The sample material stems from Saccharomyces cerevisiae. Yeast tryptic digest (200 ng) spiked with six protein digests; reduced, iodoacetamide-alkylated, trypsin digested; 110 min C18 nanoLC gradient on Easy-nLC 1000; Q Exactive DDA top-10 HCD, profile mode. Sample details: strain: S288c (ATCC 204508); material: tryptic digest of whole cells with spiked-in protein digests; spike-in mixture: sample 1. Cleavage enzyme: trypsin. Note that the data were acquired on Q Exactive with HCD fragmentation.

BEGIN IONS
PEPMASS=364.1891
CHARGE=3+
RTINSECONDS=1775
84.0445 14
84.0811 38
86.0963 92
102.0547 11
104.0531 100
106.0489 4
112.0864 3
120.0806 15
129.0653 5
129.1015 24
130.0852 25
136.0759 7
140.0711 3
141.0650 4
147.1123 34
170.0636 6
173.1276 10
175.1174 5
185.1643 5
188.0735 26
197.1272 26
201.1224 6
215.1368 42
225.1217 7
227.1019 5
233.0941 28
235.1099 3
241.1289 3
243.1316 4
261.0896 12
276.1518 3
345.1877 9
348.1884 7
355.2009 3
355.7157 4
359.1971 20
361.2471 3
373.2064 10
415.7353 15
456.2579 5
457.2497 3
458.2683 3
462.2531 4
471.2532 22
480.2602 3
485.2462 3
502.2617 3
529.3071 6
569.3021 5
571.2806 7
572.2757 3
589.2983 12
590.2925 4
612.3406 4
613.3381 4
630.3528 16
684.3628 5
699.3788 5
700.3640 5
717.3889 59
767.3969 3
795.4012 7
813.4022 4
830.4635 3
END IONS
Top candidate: MELSTRPEK 0.99
Modifications: none
Precursor error: -3.1 ppm
Matched intensity: 76%
Backbone bonds with an ion: 8 of 8
Protein match: Threonine--tRNA ligase, cytoplasmic (THS1, P04801)
Species: Saccharomyces cerevisiae
Order taken from the database: none
Peak labels: y1+ 147.1123; y2+ 276.1518; y3+ 373.2064; y4+ 529.3071; y5+ 630.3528; y6+ 717.3889; y6++ 359.1971; y7+ 830.4635; y7++ 415.7353; y8++ 480.2602; b2+ 261.0896; y1-H2O+ 129.1015; y1-NH3+ 130.0852; y5-H2O+ 612.3406; y6-H2O+ 699.3788; y6-NH3+ 700.3640; y8-H2O++ 471.2532; a2+ 233.0941; internal-LS-CO 173.1276; internal-LS 201.1224; internal-EL-CO 215.1368; internal-EL-H2O 225.1217; internal-PE 227.1019; internal-EL 243.1316; internal-STR 345.1877; internal-LSTR 458.2683; imm E-H2O 84.0445; imm K-NH3 84.0811; imm L/I 86.0963; imm E 102.0547; imm M 104.0531; imm R-NH3 112.0864